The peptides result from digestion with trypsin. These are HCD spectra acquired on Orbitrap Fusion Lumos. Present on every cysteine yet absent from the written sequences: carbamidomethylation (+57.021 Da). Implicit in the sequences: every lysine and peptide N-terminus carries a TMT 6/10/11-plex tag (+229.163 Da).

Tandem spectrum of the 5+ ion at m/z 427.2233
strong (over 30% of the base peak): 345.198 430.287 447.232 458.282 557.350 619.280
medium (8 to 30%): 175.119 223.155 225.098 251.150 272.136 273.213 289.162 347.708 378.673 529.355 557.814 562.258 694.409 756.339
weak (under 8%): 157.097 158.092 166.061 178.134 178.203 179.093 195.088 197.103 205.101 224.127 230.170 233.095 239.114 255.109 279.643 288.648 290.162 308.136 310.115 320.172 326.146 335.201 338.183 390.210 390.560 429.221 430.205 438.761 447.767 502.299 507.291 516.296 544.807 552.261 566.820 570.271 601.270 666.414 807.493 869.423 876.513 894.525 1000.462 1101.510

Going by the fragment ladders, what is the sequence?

The 5+ precursor ion, m/z 427.2233, has neutral mass 2131.080 Da.

y series, read from the C-terminus, beginning at water plus a proton (19.018):
y1 175.119: +156.101 = R
y2 289.162: +114.043 = N
y3 390.210: +101.048 = T
y4 447.232: +57.022 = G
y5 562.258: +115.026 = D
y6 619.280: +57.022 = G
y7 756.339: +137.059 = H
y8 869.423: +113.084 = L/I
y9 1000.462: +131.039 = M
y10 1101.510: +101.048 = T
Difference between MH+ and the last y ion: 1030.58 = an unassigned stretch

b ladder, starting at 1.007 for a proton, read from the N-terminus:
b1 345.198: +344.191 = D with the terminal +229.16
b2 458.282: +113.084 = L/I
b3 557.350: +99.068 = V
b4 694.409: +137.059 = H
b5 807.493: +113.084 = L/I
b6 894.525: +87.032 = S

Across the two ladders, b 894.525 to the complement of y 1101.510: 137.06 = H

Result: DLVHLSHTMLHGDGTNR, 2131.080 Da (calculated). These steps cannot tell L from I.

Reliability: almost certain
Fragment assignments: b1 345.198 | b2 458.282 | b3 557.350 | y4 447.232 | y6 619.280 | a2 430.287 | b4 694.409 | internal-HL 251.150 | y7 756.339 | internal-HL-28 223.155 | y7(2+) 378.673 | b4(2+) 347.708 | y5 562.258 | y1 175.119 | b8-18(2+) 557.814 | a3 529.355 | internal-SH 225.098 | y2-17 272.136 | y2 289.162 | b5 807.493 | internal-SH-28 197.103 | internal-HG 195.088 | y3 390.210 | y8 869.423 | y6-18 601.270 | y4-18 429.221 | b6 894.525 | internal-TM-28 205.101 | b6(2+) 447.767 | internal-HGD 310.115 | internal-SHT 326.146 | cleaved tag 230.170 | internal-SHT-18 308.136 | y1-17 158.092 | y4-17 430.205 | b7(2+) 516.296 | a4 666.414 | b7-18(2+) 507.291 | b6-18(2+) 438.761 | y9 1000.462 | b6-18 876.513 | internal-HLS 338.183 | internal-TM 233.095 | internal-HT 239.114 | b8(2+) 566.820 | internal-HLS-18 320.172 | y10 1101.510